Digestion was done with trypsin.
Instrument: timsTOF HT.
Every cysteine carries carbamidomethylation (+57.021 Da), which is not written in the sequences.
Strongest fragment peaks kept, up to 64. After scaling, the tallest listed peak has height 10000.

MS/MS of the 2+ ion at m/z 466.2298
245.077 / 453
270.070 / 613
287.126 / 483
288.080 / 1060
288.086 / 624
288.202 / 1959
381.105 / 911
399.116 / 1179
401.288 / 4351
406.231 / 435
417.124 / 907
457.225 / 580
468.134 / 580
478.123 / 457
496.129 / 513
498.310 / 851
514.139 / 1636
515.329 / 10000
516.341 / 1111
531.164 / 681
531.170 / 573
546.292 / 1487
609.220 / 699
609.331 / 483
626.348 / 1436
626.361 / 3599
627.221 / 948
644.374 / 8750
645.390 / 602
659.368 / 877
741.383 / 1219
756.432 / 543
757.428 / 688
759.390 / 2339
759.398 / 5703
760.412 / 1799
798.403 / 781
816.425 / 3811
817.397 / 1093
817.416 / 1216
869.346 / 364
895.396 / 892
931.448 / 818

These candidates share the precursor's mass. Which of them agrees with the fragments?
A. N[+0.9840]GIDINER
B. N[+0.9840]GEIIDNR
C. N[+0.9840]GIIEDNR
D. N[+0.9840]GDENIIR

Answer D: N[+0.9840]GDENIIR. Matched b and y fragment ions: 2 for A, 2 for B, 2 for C and 9 for D.

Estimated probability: 0.98
Assignments:
ion	m/z
y2	288.202
y3	401.288
y4	515.329
y5	644.374
y6	759.398
y7	816.425
b3	288.080
b4	417.124
b5	531.170
y4-NH3	498.310
y5-H2O	626.361
y6-H2O	741.383
y7-H2O	798.403
b3-H2O	270.070
b4-H2O	399.116
b5-NH3	514.139
b6-NH3	627.221
p-H2O++	457.225
p	931.448
int DE	245.077